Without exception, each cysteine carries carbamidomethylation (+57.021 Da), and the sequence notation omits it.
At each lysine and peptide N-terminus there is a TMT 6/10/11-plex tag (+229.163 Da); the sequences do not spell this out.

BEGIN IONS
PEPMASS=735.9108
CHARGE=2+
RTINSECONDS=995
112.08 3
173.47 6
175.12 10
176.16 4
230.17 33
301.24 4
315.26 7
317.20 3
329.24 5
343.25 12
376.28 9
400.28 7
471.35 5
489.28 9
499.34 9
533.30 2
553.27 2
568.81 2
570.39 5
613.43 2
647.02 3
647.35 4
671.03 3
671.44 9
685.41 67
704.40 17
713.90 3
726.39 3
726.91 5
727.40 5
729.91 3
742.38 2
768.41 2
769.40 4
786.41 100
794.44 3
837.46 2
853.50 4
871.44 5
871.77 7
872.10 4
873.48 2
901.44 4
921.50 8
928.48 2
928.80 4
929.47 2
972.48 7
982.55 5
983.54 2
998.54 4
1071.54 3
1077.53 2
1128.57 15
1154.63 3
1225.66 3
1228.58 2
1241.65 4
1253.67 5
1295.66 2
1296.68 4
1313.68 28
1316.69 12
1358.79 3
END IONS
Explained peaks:
175.12 → y1
230.17 → tag ion
315.26 → a1
343.25 → b1
400.28 → b2
471.35 → a3
489.28 → y5
499.34 → b3
570.39 → b4
685.41 → b5
726.91 → precursor-H2O++
727.40 → precursor-NH3++
768.41 → y8-H2O
786.41 → y8
853.50 → b7
901.44 → y9
972.48 → y10
1071.54 → y11
1128.57 → y12
1154.63 → b10
1225.66 → b11
Candidates, best first:
#1 LGVADPAETAAAR (prob. 0.99)
PTMs: only the fixed ones
Chemical formula: C60[13C]4H108N17[15N]O21
Precursor error: +2.0 ppm
Bond coverage: 10 of 12
Taxon: Chlamydomonas reinhardtii
Precursor neutral mass: 1469.807 Da
Order not shown by the fragments: P6-A7, T9-A10

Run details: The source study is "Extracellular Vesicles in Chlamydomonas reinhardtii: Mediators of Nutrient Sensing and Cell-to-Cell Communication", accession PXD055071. Source species: Chlamydomonas reinhardtii. Experimental condition: material: extracellular vesicles from culture medium. Peptides were generated by digestion with trypsin. Recorded with HCD fragmentation (instrument: Orbitrap Fusion).